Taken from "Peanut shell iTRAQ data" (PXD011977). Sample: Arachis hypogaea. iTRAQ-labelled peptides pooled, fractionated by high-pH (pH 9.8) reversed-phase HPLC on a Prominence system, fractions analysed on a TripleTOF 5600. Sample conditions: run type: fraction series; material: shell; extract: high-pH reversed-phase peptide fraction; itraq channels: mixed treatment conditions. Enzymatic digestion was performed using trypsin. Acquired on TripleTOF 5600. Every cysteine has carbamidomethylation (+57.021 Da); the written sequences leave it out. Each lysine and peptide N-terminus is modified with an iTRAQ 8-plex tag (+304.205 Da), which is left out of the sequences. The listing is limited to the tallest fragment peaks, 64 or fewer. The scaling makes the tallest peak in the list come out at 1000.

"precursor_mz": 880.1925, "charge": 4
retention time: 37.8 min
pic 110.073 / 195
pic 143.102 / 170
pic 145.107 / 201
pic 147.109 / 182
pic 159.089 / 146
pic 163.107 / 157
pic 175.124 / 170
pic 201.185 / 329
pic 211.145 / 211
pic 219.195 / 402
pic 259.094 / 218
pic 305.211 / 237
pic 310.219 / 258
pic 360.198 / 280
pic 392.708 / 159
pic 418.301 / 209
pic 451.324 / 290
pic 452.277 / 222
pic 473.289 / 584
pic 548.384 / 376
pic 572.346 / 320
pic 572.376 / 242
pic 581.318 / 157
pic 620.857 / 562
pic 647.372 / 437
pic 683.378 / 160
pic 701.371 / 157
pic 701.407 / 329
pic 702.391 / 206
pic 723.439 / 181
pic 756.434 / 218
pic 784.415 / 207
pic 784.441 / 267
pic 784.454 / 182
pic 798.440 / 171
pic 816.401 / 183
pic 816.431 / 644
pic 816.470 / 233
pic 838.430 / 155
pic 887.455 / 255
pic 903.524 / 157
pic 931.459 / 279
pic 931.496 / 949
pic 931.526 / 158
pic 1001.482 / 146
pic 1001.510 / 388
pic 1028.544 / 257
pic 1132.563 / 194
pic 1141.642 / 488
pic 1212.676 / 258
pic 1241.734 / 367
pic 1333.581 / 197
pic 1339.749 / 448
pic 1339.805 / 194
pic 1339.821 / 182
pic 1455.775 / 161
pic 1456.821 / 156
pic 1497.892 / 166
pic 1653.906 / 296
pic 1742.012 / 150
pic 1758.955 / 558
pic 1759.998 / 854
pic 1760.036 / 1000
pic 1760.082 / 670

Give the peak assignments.
110.073 = immonium H | 360.198 = y3+ | 418.301 = b1+ | 473.289 = y4+ | 572.346 = y5+ | 620.857 = b8++ | 647.372 = b3+ | 683.378 = y6-H2O+ | 701.407 = y6+ | 756.434 = a4+ | 784.415 = b4+ | 816.431 = y7+ | 887.455 = y8+ | 931.496 = b5+ | 1001.510 = y9+ | 1028.544 = b6+ | 1132.563 = y10+ | 1141.642 = b7+ | 1339.749 = b9+ | 1653.906 = b11+

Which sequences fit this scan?
LNDHFPLVVWQTGSGTQSNMNAN(+0.98)EVIANR (fairly confident, 95%)